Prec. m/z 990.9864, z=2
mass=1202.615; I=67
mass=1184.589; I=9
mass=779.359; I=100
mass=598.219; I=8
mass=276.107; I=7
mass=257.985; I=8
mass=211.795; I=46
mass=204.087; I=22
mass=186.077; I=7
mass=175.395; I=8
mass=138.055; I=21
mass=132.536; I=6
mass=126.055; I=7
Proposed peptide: TKSM[Oxidation]VDTGELSDRAVAER
ID confidence: 0.60
Alternative assignments: anything else (0.40)
Measured neutral mass: 1979.958 Da
Fragment ions: 779.359 b7, 1184.589 y11-H2O, 1202.615 y11

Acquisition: Derived from Bacillus subtilis subsp. subtilis str. 168. Experimental condition: strain: 168. Digestion: trypsin. Instrument: Q Exactive.